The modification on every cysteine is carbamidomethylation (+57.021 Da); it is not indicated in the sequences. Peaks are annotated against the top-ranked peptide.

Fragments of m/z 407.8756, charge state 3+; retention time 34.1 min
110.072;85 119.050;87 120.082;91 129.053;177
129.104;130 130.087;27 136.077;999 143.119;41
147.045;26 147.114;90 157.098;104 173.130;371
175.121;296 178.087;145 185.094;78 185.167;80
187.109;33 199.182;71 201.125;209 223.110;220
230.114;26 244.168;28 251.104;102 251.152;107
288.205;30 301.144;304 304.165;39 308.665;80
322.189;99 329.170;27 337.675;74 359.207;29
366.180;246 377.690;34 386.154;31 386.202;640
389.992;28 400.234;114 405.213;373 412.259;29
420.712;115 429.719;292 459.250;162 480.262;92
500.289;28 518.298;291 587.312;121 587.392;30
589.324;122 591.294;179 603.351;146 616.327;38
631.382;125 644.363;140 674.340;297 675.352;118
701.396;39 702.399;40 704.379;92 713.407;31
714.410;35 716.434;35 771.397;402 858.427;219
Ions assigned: 136.077 imm(Y); 386.202 y6^2+; 771.397 y6; 173.130 int. SL-CO; 674.340 y5; 175.121 y1; 429.719 y7^2+; 223.110 a2; 858.427 y7; 201.125 int. SL; 459.250 y3; 587.312 y4; 420.712 y7-H2O^2+; 157.098 int. SP-CO; 251.104 b2; 322.189 y2; 120.082 imm(F); 110.072 imm(H); 185.094 int. SP; 337.675 y5^2+; 377.690 y6-NH3^2+
Top hit: YSLSPSQHFR, probability 0.99
Mods: none | Formula: C55H80N16O16 | Monoisotopic mass: 1220.5938 Da | Intensity explained: 56% | Bonds covered: 8 of 9 | Source protein: Protocadherin alpha-C1 (PCDHAC1, Q9H158) | Residues: 161-170 | Species: Homo sapiens | Neutral mass: 1220.605 Da

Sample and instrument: Organism: Homo sapiens. Fragmentation technique: HCD.